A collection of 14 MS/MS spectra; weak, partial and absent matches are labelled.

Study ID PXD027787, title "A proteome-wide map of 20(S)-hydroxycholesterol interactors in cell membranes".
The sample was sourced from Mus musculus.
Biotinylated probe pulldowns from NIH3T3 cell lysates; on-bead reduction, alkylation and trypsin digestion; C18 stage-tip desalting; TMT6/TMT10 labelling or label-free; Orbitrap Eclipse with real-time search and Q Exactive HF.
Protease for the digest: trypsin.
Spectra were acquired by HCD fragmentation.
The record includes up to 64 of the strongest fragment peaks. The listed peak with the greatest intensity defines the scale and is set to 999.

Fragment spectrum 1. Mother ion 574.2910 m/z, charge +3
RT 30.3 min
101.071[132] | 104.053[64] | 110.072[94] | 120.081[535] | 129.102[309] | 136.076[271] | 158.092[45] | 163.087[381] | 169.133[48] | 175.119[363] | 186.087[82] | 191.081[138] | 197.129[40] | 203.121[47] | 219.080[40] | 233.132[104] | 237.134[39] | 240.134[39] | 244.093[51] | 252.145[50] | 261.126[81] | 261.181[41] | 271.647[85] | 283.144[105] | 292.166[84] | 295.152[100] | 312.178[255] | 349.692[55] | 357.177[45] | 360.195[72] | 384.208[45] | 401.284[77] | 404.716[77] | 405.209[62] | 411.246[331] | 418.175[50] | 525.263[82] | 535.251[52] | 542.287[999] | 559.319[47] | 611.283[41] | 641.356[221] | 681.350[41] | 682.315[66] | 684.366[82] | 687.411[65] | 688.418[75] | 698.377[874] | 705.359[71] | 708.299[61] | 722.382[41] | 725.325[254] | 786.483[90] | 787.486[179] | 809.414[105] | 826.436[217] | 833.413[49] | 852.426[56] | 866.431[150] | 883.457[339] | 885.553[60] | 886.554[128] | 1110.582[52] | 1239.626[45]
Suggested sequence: [Carbamyl]-FYKENLGQGVMVHR
Reliability: 90%
Source protein: Epoxide hydrolase 1 (Ephx1, Q9D379)
Location: 373-386
Protein's organism: Mus musculus
Stretches of unproven order: none
Fragment ions: 101.071 [imm(Q)], 104.053 [imm(M)], 110.072 [imm(H)], 120.081 [imm(F)], 136.076 [imm(Y)], 158.092 [y1-NH3], 163.087 [a1], 175.119 [y1], 186.087 [GQ internal], 191.081 [b1], 237.134 [VH internal], 244.093 [EN internal], 271.647 [y4 2+], 292.166 [YK internal], 295.152 [y2-NH3], 312.178 [y2], 349.692 [y6 2+], 357.177 [ENL internal], 405.209 [y7-NH3 2+], 411.246 [y3], 525.263 [y4-NH3], 535.251 [YKEN internal], 542.287 [y4], 611.283 [b4], 641.356 [y5], 681.350 [y6-NH3], 684.366 [y12 2+], 698.377 [y6], 708.299 [b5-NH3], 725.325 [b5], 809.414 [y7-NH3], 826.436 [y7], 866.431 [y8-NH3], 883.457 [y8], 1110.582 [y10], 1239.626 [y11]

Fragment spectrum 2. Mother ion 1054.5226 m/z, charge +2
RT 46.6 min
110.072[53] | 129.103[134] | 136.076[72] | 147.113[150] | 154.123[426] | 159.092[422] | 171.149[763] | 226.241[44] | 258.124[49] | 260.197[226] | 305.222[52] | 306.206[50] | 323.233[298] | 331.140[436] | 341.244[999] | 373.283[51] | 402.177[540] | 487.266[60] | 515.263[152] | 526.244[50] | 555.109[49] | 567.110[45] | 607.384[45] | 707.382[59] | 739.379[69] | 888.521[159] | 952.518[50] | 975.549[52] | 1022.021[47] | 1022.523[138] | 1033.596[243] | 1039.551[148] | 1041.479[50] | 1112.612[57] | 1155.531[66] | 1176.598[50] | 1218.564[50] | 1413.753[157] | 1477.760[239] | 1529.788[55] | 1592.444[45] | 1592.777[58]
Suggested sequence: SGWAIDPFGHSPTM[Oxidation]AYLLK at M+1
Reliability: 99%
Source protein: Alpha-mannosidase 2 (Man2a1, P27046)
Location: 283-301
Protein's organism: Mus musculus
Stretches of unproven order: S1-W3, P7-G9, P12-M14, A15-Y16
Fragment ions: 110.072 [imm(H)], 129.103 [y1-H2O], 136.076 [imm(Y)], 147.113 [y1], 159.092 [imm(W)], 258.124 [WA internal], 260.197 [y2], 331.140 [b3], 373.283 [y3], 402.177 [b4], 487.266 [a5], 515.263 [b5], 526.244 [PFGHS internal], 607.384 [y5], 707.382 [y13-CH4SO 2+], 739.379 [y13 2+], 888.521 [y8-CH4SO], 952.518 [y8], 975.549 [y9-CH4SO], 1022.021 [precursor-CH4SO 2+], 1022.523 [y9-NH3], 1039.551 [y9], 1112.612 [y10-CH4SO], 1155.531 [b11], 1176.598 [y10], 1413.753 [y13-CH4SO], 1477.760 [y13], 1592.777 [y14]

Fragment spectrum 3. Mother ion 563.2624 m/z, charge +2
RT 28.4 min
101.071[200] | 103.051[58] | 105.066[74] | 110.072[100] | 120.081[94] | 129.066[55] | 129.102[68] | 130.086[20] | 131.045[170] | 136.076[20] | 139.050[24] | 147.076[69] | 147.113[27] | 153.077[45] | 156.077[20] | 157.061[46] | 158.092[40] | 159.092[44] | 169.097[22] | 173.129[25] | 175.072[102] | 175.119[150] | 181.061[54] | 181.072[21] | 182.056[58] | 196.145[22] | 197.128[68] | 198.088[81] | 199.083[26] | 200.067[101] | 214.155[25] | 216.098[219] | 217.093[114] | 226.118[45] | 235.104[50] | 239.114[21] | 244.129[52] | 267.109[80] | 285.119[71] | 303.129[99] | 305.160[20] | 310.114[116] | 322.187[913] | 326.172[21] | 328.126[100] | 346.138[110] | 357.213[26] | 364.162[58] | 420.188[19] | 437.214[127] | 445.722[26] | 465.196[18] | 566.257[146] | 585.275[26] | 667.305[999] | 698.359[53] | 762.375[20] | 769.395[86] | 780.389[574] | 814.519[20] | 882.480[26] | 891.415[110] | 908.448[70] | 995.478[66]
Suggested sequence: [Carbamyl]-SSQITEDFR
Reliability: 90%
Source protein: Acyl-CoA 6-desaturase (Fads2, Q9Z0R9)
Location: 106-114
Protein's organism: Mus musculus
Stretches of unproven order: none
Fragment ions: 101.071 [imm(Q)], 103.051 [a1], 120.081 [imm(F)], 131.045 [b1], 158.092 [y1-NH3], 175.119 [y1], 198.088 [SQ-H2O internal], 200.067 [b2-H2O], 216.098 [SQ internal], 305.160 [y2-NH3], 322.187 [y2], 328.126 [b3-H2O], 346.138 [b3], 420.188 [y3-NH3], 437.214 [y3], 445.722 [y7-H2O 2+], 566.257 [y4], 667.305 [y5], 762.375 [y6-H2O], 780.389 [y6], 891.415 [y7-NH3], 908.448 [y7], 995.478 [y8]

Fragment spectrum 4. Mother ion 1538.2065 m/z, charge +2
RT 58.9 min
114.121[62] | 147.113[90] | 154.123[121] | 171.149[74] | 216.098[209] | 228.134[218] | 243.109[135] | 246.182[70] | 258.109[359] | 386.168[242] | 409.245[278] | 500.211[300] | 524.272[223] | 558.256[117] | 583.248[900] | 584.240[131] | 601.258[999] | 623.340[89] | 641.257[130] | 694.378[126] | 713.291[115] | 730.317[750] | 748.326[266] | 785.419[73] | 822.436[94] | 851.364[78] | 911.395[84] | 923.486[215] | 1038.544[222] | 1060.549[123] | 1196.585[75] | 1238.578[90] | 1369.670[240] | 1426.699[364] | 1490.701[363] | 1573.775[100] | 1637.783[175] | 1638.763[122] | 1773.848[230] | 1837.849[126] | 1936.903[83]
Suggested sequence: [Carbamyl]-DVQNTFYDIVAEFGPM[Oxidation]EHTQAVDYVK
Reliability: 90%
Source protein: NADPH--cytochrome P450 reductase (Por, P37040)
Location: 639-664
Protein's organism: Mus musculus
Stretches of unproven order: D1-V2, D8-I9, A11-F13, G14-E17
Fragment ions: 147.113 [y1], 216.098 [NT internal], 228.134 [VQ internal], 243.109 [QN internal], 246.182 [y2], 258.109 [b2], 386.168 [b3], 409.245 [y3], 500.211 [b4], 524.272 [y4], 583.248 [b5-H2O], 601.258 [b5], 623.340 [y5], 694.378 [y6], 730.317 [b6-H2O], 748.326 [b6], 822.436 [y7], 911.395 [b7], 923.486 [y8], 1060.549 [y9], 1238.578 [b10], 1369.670 [y12-CH4SO], 1426.699 [y13-CH4SO], 1490.701 [y13], 1573.775 [y14-CH4SO], 1773.848 [y16-CH4SO], 1837.849 [y16], 1936.903 [y17]

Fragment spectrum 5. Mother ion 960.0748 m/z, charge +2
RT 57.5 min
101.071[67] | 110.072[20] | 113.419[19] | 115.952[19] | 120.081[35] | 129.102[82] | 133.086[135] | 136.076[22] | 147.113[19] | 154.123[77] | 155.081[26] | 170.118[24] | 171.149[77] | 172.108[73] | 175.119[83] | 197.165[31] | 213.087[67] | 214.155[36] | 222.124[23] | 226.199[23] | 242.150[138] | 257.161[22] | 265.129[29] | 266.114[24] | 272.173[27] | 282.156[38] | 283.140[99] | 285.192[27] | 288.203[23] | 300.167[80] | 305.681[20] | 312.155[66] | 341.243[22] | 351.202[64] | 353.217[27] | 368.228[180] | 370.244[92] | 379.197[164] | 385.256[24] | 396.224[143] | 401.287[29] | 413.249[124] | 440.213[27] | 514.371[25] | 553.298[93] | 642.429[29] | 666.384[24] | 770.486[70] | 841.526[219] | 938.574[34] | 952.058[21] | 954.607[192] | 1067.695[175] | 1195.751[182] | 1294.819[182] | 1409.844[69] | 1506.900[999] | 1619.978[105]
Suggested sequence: [Carbamyl]-KQLPDVQLLAQQLLLR
Reliability: 90%
Source protein: Prostaglandin G/H synthase 1 (Ptgs1, P22437)
Location: 171-186
Protein's organism: Mus musculus
Stretches of unproven order: none
Fragment ions: 101.071 [imm(Q)], 172.108 [b1], 175.119 [y1], 213.087 [PD internal], 214.155 [QL-CO internal], 242.150 [QL internal], 272.173 [a2], 282.156 [b2-H2O], 283.140 [b2-NH3], 288.203 [y2], 300.167 [b2], 312.155 [PDV internal], 385.256 [a3], 396.224 [b3-NH3], 401.287 [y3], 413.249 [b3], 440.213 [PDVQ internal], 514.371 [y4], 553.298 [PDVQL internal], 642.429 [y5], 666.384 [PDVQLL internal], 770.486 [y6], 841.526 [y7], 954.607 [y8], 1067.695 [y9], 1195.751 [y10], 1294.819 [y11], 1409.844 [y12], 1506.900 [y13], 1619.978 [y14]

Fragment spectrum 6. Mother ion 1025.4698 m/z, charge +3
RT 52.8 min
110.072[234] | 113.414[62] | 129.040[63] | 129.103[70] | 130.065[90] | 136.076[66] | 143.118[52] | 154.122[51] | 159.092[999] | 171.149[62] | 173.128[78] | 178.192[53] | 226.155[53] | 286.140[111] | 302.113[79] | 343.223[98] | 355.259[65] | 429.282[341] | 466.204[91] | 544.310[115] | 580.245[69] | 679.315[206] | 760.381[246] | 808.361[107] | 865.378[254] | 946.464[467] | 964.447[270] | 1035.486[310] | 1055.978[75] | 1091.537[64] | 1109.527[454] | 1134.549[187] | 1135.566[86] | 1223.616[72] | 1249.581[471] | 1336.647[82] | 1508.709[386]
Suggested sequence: [Carbamyl]-DGIHNVEGVAVDWMGDNLYWTDDGPKK
Reliability: 40%
Fragment ions: 110.072 [imm(H)], 129.103 [y1-H2O], 136.076 [imm(Y)], 159.092 [imm(W)], 226.155 [PK internal], 286.140 [VEG internal], 302.113 [DW internal], 429.282 [y4], 466.204 [b4], 544.310 [y5], 580.245 [b5], 679.315 [b6], 760.381 [y7], 808.361 [b7], 865.378 [b8], 946.464 [y8], 964.447 [b9], 1035.486 [b10], 1055.978 [y18 2+], 1109.527 [y9], 1134.549 [b11], 1249.581 [b12], 1336.647 [y11], 1508.709 [y13]

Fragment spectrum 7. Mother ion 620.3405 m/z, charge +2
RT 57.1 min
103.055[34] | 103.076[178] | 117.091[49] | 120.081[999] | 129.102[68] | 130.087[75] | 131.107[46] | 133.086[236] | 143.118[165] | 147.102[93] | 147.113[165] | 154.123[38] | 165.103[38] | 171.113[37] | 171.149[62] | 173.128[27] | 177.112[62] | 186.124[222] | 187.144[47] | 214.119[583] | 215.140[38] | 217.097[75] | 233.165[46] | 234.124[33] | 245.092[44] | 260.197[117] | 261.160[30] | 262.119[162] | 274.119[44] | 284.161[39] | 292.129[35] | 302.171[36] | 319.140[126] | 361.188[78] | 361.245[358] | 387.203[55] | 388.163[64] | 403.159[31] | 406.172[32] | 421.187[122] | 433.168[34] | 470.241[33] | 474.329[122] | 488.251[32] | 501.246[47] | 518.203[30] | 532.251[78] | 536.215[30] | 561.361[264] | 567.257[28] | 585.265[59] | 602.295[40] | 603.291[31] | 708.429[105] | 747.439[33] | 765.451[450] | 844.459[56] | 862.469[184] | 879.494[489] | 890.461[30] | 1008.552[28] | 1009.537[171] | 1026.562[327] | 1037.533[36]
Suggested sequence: [Carbamyl]-GIFNGFSITLK
Reliability: 85%
Source protein: Solute carrier family 25 member 3 (Slc25a3, Q8VEM8)
Location: 97-107
Protein's organism: Mus musculus
Stretches of unproven order: G1-I2
Fragment ions: 120.081 [imm(F)], 129.102 [y1-H2O], 130.087 [y1-NH3], 147.113 [y1], 186.124 [a2], 187.144 [IT-CO internal], 214.119 [b2], 215.140 [IT internal], 233.165 [IF-CO internal], 234.124 [FN-CO internal], 260.197 [y2], 261.160 [IF internal], 262.119 [FN internal], 274.119 [GFS-H2O internal], 284.161 [SIT-H2O internal], 292.129 [GFS internal], 302.171 [SIT internal], 319.140 [FNG internal], 361.188 [b3], 361.245 [y3], 406.172 [NGFS internal], 474.329 [y4], 532.251 [b5], 561.361 [y5], 708.429 [y6], 747.439 [y7-H2O], 765.451 [y7], 862.469 [y8-NH3], 879.494 [y8], 1008.552 [y9-H2O], 1009.537 [y9-NH3], 1026.562 [y9]

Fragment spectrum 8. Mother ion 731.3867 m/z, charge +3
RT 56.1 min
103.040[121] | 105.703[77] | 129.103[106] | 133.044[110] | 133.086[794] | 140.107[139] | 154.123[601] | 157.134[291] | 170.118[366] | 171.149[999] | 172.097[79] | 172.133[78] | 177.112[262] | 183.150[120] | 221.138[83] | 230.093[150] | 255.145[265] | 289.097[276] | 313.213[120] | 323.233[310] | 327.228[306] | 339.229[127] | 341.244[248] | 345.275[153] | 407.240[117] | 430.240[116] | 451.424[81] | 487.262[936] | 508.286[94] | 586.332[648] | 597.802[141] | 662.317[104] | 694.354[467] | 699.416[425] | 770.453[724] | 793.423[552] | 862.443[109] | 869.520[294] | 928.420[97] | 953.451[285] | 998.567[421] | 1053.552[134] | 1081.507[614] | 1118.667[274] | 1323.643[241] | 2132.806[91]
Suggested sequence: [Carbamyl]-LLHTADVC[Carbamidomethyl]QLEVALVGASPR
Reliability: 70%
Fragment ions: 129.103 [a1], 133.044 [imm(C(cam))], 255.145 [y2-NH3], 289.097 [C[Carbamidomethyl]Q internal], 407.240 [b3], 430.240 [y4], 487.262 [y5], 508.286 [b4], 586.332 [y6], 597.802 [b10 2+], 662.317 [b11 2+], 694.354 [b6], 699.416 [y7], 770.453 [y8], 793.423 [b7], 869.520 [y9], 953.451 [b8], 998.567 [y10], 1081.507 [b9], 1323.643 [b11]

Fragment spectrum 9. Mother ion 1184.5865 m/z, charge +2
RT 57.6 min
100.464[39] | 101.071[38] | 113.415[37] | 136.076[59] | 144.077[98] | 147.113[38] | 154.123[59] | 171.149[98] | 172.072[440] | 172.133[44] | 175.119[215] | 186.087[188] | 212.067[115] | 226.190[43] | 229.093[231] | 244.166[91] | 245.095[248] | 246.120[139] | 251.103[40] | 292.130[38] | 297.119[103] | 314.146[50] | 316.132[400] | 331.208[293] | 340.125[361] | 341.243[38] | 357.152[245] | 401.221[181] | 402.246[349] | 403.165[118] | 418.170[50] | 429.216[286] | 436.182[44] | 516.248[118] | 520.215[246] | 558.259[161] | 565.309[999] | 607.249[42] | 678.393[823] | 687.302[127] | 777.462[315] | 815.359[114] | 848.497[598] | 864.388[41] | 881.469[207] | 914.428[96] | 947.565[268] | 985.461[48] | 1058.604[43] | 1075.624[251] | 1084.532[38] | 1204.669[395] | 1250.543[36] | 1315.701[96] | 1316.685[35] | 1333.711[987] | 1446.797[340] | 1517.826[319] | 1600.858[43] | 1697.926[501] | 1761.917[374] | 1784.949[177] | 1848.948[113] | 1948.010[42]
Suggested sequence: [Carbamyl]-QGQYSPM[Oxidation]AIEEQVAVIYAGVR
Reliability: 90%
Source protein: ATP synthase F(1) complex subunit alpha, mitochondrial (Atp5f1a, Q03265)
Location: 473-493
Protein's organism: Mus musculus
Stretches of unproven order: P6-M7, G19-V20
Fragment ions: 101.071 [imm(Q)], 136.076 [imm(Y)], 144.077 [a1], 172.072 [b1], 175.119 [y1], 186.087 [GQ internal], 212.067 [b2-NH3], 229.093 [b2], 245.095 [PM[Oxidation] internal], 251.103 [YS internal], 292.130 [QY internal], 316.132 [PM[Oxidation]A internal], 331.208 [y3], 340.125 [b3-NH3], 357.152 [b3], 402.246 [y4], 403.165 [SPM[Oxidation]A internal], 429.216 [PM[Oxidation]AI internal], 436.182 [GQYS internal], 520.215 [b4], 558.259 [PM[Oxidation]AIE internal], 565.309 [y5], 607.249 [b5], 678.393 [y6], 687.302 [PM[Oxidation]AIEE internal], 777.462 [y7], 848.497 [y8], 881.469 [y16 2+], 947.565 [y9], 1058.604 [y10-NH3], 1075.624 [y10], 1204.669 [y11], 1315.701 [y12-H2O], 1316.685 [y12-NH3], 1333.711 [y12], 1446.797 [y13], 1517.826 [y14], 1697.926 [y16-CH4SO], 1761.917 [y16], 1784.949 [y17-CH4SO], 1848.948 [y17], 1948.010 [y18-CH4SO]

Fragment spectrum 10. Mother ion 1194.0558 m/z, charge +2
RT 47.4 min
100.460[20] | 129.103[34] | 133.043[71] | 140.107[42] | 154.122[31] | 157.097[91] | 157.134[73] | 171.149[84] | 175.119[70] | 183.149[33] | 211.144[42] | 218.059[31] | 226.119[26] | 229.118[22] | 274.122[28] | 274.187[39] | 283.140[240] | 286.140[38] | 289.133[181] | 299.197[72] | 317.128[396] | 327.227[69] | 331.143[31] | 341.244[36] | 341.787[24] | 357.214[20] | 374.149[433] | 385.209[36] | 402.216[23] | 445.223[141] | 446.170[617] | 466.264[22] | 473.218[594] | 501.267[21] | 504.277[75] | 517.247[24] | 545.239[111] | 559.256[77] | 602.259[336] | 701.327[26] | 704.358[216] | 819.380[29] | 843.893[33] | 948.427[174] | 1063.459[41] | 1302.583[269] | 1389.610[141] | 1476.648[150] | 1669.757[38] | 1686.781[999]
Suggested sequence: [Carbamyl]-LC[Carbamidomethyl]GVEVPLSSPAADEDAETEVR
Reliability: 90%
Source protein: Sphingosine-1-phosphate phosphatase 1 (Sgpp1, Q9JI99)
Location: 26-47
Protein's organism: Mus musculus
Stretches of unproven order: P7-L8, P11-A13, A17-E18, T19-E20
Fragment ions: 129.103 [a1], 133.043 [imm(C(cam))], 157.097 [b1], 175.119 [y1], 183.149 [PL-CO internal], 211.144 [PL internal], 218.059 [C[Carbamidomethyl]G internal], 229.118 [VE internal], 274.187 [y2], 286.140 [GVE internal], 289.133 [a2], 317.128 [b2], 374.149 [b3], 385.209 [GVEV internal], 445.223 [a4], 446.170 [C[Carbamidomethyl]GVE internal], 473.218 [b4], 504.277 [y4], 602.259 [b5], 701.327 [b6], 704.358 [y6], 819.380 [y7], 843.893 [y16 2+], 948.427 [y8], 1063.459 [y9], 1302.583 [y12], 1389.610 [y13], 1476.648 [y14], 1669.757 [y16-NH3], 1686.781 [y16]

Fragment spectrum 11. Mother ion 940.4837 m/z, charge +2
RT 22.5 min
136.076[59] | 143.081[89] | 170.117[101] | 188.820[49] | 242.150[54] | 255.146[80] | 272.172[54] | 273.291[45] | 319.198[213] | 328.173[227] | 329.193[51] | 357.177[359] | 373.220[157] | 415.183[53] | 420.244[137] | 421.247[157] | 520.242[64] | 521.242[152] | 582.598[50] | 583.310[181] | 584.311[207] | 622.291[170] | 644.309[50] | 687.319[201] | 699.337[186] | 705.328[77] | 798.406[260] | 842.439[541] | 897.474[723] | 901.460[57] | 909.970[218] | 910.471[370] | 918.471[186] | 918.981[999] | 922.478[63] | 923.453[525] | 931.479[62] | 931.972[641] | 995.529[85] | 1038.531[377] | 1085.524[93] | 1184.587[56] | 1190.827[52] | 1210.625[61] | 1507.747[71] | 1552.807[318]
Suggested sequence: [Carbamyl]-QRPASLVQDTAPAETPR
Reliability: 35%
Fragment ions: 255.146 [y2-NH3], 272.172 [y2], 328.173 [b2], 373.220 [y3], 842.439 [y8], 931.479 [precursor-H2O 2+], 931.972 [precursor-NH3 2+], 1038.531 [b9], 1085.524 [y10], 1184.587 [y11], 1210.625 [b11], 1507.747 [b14], 1552.807 [y15]

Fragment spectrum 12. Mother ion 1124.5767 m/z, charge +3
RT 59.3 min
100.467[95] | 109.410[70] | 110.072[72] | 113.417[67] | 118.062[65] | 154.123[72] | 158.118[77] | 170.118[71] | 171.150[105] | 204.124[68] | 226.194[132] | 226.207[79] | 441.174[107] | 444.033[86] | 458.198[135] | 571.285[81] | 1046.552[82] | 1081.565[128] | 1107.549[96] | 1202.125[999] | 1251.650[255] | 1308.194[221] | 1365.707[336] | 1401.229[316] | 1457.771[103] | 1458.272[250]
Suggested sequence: ASNNALADLVPVDVVVNTSLAAAW[Dioxidation]YSGVNRPR
Reliability: 30%
Fragment ions: 441.174 [b5-NH3], 458.198 [b5], 571.285 [b6], 1046.552 [y19 2+], 1202.125 [y22 2+], 1251.650 [y23 2+], 1308.194 [y24 2+], 1365.707 [y25 2+], 1401.229 [y26 2+], 1457.771 [y27 2+], 1458.272 [y27 2+ isotope]

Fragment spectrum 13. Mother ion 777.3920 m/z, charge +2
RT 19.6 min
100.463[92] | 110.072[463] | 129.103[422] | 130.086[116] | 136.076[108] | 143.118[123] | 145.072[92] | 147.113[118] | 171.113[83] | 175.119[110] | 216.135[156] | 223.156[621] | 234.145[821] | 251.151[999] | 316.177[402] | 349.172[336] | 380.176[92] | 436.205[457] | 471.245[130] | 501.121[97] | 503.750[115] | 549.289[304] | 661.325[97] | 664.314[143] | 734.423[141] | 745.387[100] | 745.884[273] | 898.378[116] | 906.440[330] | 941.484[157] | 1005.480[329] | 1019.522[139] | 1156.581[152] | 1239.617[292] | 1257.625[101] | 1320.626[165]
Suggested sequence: HLM[Oxidation]HLELDISDSK
Reliability: 90%
Source protein: NADPH--cytochrome P450 reductase (Por, P37040)
Location: 299-311
Protein's organism: Mus musculus
Stretches of unproven order: H1-L2, E6-L7
Fragment ions: 110.072 [imm(H)], 129.103 [y1-H2O], 130.086 [y1-NH3], 147.113 [y1], 216.135 [y2-H2O], 223.156 [a2], 234.145 [y2], 251.151 [b2], 349.172 [y3], 380.176 [b3-H2O], 436.205 [y4], 471.245 [b4-CH4SO], 549.289 [y5], 664.314 [y6], 745.387 [precursor-CH4SO 2+], 906.440 [y8], 941.484 [b8-CH4SO], 1005.480 [b8], 1019.522 [y9], 1156.581 [y10], 1239.617 [y11-CH4SO], 1320.626 [b11]

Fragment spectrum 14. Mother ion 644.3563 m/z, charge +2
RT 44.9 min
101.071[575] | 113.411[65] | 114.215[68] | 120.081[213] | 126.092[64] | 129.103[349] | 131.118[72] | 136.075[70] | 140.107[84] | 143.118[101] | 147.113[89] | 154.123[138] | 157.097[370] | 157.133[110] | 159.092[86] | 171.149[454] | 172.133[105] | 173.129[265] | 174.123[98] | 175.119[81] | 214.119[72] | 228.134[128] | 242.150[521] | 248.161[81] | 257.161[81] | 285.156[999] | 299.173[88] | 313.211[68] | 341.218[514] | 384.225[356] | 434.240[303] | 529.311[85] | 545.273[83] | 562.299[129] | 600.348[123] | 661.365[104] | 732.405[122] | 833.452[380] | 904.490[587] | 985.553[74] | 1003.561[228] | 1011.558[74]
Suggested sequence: [Carbamyl]-LQVATAVQWTK
Reliability: 90%
Source protein: Integrin alpha-5 (Itga5, P11688)
Location: 984-994
Protein's organism: Mus musculus
Stretches of unproven order: none
Fragment ions: 101.071 [imm(Q)], 129.103 [a1], 147.113 [y1], 157.097 [b1], 159.092 [imm(W)], 228.134 [QV internal], 248.161 [y2], 257.161 [a2], 285.156 [b2], 299.173 [QVA internal], 384.225 [b3], 434.240 [y3], 545.273 [y4-NH3], 562.299 [y4], 661.365 [y5], 732.405 [y6], 833.452 [y7], 904.490 [y8], 985.553 [y9-H2O], 1003.561 [y9]